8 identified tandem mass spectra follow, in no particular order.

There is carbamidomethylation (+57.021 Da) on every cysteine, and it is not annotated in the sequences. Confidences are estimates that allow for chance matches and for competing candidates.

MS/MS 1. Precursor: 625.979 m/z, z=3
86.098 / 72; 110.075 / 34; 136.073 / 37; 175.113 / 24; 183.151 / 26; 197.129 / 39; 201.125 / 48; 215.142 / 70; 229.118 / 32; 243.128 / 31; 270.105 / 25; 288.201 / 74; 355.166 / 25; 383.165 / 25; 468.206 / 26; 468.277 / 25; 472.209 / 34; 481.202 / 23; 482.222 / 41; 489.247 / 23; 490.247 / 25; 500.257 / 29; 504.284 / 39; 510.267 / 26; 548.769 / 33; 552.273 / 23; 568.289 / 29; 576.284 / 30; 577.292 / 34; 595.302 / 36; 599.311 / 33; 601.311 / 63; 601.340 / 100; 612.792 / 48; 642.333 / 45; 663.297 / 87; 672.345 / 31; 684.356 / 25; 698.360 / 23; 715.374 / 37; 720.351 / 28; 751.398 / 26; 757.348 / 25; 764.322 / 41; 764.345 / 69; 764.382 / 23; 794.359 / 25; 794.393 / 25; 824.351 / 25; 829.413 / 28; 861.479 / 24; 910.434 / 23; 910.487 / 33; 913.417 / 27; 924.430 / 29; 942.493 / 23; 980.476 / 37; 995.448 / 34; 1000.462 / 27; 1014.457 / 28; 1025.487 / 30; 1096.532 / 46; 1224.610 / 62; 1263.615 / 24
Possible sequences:
* EVGDVIALSDITSSGAADR, 0.90
Chemical formula: C77H130N22O32
Peak labels: 86.098 imm L/I, 201.125 a2+, 229.118 b2+, 472.209 y5-NH3+, 482.222 b5-H2O+, 489.247 y5+, 576.284 y6+, 595.302 b6-H2O+, 663.297 y7+, 684.356 b7+, 764.345 y8+, 1263.615 y13+

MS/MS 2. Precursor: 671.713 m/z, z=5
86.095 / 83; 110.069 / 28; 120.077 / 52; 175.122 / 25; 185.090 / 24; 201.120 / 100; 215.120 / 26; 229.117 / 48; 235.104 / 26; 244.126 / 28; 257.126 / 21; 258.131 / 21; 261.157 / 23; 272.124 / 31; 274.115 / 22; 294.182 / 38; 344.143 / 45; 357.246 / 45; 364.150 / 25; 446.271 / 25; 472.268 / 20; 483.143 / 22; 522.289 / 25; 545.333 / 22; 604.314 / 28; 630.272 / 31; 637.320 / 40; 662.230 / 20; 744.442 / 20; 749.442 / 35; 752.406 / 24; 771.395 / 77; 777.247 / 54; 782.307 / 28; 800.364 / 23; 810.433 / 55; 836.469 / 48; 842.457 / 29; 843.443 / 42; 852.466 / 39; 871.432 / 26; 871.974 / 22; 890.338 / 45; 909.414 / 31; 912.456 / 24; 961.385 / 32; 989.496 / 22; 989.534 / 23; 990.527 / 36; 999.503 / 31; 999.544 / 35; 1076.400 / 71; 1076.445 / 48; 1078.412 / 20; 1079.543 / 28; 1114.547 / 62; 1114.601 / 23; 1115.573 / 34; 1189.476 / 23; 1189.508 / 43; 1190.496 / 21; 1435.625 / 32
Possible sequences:
* MYHDDDLADLVFPSSATADTSIFAGQNDPLK, 0.90
Chemical formula: C147H220N36O52S
Peak labels: 86.095 imm L/I, 110.069 imm H, 257.126 internal AGQ, 272.124 internal PSS, 344.143 internal DDL, 357.246 y3+, 472.268 y4+, 483.143 internal HDDD, 637.320 y12-NH3++, 662.230 b5+, 771.395 y7+, 777.247 b6+, 890.338 b7+, 961.385 b8+, 989.496 y9+, 1076.400 b9+, 1189.476 b10+, 1435.625 b12+

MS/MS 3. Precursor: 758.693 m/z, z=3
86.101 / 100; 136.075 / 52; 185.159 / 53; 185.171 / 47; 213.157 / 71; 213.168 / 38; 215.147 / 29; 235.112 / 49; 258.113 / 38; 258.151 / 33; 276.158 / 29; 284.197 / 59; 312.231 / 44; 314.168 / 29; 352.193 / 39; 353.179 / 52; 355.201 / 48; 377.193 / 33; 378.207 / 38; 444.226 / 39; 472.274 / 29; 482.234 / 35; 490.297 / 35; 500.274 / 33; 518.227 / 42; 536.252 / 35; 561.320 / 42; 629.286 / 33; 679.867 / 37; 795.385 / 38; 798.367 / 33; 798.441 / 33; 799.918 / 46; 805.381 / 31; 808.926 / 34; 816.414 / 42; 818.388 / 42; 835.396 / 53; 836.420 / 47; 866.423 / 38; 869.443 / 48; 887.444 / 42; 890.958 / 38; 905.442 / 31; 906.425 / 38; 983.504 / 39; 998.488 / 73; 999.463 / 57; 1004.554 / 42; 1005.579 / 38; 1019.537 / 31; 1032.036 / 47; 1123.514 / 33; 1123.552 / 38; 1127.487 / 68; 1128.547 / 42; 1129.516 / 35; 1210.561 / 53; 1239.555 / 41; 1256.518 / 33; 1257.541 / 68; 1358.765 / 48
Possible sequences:
* QLQEFSTAIEEYNCALTEK, 0.90
Chemical formula: C98H152N24O36S
Peak labels: 136.075 imm Y, 276.158 y2+, 352.193 b3-H2O+, 353.179 b3-NH3+, 472.274 y4-H2O+, 482.234 b4-NH3+, 561.320 y5+, 629.286 b5-NH3+, 835.396 y7+, 905.442 b8+, 1127.487 y9+

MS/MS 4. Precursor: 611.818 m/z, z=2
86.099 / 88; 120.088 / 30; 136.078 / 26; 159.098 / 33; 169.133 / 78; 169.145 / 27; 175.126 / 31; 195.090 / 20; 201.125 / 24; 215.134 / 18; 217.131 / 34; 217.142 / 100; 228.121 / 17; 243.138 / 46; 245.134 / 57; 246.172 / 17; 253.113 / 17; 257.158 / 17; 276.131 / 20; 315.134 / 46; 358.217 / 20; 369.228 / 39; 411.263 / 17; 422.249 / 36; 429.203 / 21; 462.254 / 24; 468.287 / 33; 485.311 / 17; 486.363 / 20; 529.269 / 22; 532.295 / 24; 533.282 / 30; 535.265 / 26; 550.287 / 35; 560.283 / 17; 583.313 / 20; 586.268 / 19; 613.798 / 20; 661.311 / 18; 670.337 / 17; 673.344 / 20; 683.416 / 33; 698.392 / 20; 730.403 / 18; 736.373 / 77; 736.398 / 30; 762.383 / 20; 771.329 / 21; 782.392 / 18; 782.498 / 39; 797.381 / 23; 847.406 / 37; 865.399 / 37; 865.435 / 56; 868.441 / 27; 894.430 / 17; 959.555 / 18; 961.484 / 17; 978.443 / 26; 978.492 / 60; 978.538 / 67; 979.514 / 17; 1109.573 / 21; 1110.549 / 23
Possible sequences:
* LMLEWQFQK, 0.98
Chemical formula: C58H87N13O14S
Peak labels: 86.099 imm L/I, 217.142 a2+, 245.134 b2+, 358.217 b3+, 422.249 y3+, 533.282 y4-NH3+, 673.344 b5+, 736.373 y5+, 847.406 y6-H2O+, 865.435 y6+, 961.484 y7-NH3+, 978.492 y7+, 1109.573 y8+

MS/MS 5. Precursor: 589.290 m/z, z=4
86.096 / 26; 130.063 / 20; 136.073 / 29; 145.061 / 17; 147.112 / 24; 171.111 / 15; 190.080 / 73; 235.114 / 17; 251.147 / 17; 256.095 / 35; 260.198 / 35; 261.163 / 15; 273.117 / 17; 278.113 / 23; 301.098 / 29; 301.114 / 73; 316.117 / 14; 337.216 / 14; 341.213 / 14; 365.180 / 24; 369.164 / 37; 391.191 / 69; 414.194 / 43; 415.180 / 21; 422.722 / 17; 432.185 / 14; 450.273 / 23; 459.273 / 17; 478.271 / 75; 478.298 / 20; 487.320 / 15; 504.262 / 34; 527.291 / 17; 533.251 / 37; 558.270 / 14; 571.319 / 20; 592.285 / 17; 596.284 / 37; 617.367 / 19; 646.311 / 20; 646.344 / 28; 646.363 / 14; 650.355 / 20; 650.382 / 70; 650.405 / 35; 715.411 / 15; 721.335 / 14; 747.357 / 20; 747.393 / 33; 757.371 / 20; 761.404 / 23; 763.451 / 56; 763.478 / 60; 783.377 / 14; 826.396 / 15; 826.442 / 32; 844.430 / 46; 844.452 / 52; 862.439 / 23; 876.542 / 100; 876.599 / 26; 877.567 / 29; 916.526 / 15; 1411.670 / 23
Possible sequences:
* HLGGIPWTYAEDAVPTLTPCR, 0.90
Chemical formula: C106H160N28O31S
Peak labels: 86.096 imm L/I, 136.073 imm Y, 251.147 b2+, 316.117 internal AED, 414.194 y3-H2O+, 415.180 y3-NH3+, 422.722 y7++, 478.271 b5+, 504.262 b9-H2O++, 533.251 y4+, 646.344 y5+, 747.393 y6+, 761.404 b7+, 844.430 y7+, 844.452 b8-H2O+, 1411.670 b13+

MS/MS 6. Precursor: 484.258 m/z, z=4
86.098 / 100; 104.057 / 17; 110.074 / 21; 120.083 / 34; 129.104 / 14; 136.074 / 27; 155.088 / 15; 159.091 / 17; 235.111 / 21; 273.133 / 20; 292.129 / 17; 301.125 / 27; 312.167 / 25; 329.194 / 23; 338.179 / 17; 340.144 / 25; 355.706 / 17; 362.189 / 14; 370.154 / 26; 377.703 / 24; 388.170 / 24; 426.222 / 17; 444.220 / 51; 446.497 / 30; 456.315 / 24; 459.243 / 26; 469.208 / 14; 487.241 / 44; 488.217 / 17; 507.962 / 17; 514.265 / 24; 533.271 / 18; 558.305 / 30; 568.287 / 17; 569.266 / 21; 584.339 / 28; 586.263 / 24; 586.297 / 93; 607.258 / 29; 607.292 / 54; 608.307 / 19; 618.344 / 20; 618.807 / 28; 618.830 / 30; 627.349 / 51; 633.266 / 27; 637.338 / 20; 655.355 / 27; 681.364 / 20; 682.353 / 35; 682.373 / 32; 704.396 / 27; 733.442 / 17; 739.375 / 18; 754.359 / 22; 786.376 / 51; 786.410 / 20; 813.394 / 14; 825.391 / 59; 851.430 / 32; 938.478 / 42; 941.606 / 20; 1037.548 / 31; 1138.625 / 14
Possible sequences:
* HYSVVLPTVSHSGFLYK, 0.90
Chemical formula: C92H136N22O24
Peak labels: 86.098 imm L/I, 110.074 imm H, 120.083 imm F, 136.074 imm Y, 235.111 b4-H2O++, 273.133 a2+, 292.129 internal SGF, 301.125 b2+, 370.154 b3-H2O+, 426.222 y7++, 558.305 a5+, 568.287 b5-H2O+, 586.297 b5+, 627.349 y5+, 681.364 b6-H2O+, 851.430 y7+, 938.478 y8+, 1037.548 y9+

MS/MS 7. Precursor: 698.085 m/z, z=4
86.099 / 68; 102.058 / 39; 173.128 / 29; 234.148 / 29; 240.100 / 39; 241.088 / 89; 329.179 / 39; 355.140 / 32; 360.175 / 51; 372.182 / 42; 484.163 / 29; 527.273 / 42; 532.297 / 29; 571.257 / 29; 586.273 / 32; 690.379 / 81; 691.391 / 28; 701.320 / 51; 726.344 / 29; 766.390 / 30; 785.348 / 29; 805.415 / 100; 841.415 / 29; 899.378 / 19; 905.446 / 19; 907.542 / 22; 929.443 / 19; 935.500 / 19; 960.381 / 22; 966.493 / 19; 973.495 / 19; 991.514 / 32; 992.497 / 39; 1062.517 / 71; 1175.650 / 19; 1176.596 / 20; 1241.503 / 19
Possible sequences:
* SLQENEEEEIGNLELAWDMLDLAK, 0.90
Chemical formula: C120H189N29O45S
Peak labels: 173.128 a2+, 329.179 b3+, 690.379 y6+, 766.390 y13++, 805.415 y7+, 1062.517 y9+, 1241.503 b11-NH3+

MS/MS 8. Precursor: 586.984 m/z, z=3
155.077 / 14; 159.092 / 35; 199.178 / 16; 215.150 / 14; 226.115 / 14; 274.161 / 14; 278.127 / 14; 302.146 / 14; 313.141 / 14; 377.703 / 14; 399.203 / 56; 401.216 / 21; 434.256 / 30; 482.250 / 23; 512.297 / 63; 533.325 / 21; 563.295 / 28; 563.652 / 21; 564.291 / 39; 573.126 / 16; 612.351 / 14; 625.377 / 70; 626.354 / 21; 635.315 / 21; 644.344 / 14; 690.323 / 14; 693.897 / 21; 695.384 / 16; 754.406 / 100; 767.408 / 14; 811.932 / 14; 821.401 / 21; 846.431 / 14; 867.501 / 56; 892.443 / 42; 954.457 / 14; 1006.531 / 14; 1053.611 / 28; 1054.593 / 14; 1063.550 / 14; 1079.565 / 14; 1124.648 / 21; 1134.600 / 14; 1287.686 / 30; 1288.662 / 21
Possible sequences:
* APGFVYAWLELISHR, 0.99
Chemical formula: C85H123N21O20
Peak labels: 159.092 imm W, 226.115 b3+, 302.146 internal PGF, 399.203 y3+, 401.216 internal PGFV, 434.256 y7++, 512.297 y4+, 625.377 y5+, 635.315 b6+, 644.344 y10++, 754.406 y6+, 767.408 y12++, 867.501 y7+, 892.443 b8+, 1287.686 y10+

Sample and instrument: Taxon: Homo sapiens. Tryptic peptides from 4 µg cell lysate, injected onto 2 m monolithic silica C18 capillary column (100 µm i.d.), 8 h gradient at 500 nL/min, TripleTOF 5600. Digestion: trypsin. Acquired on TripleTOF 5600.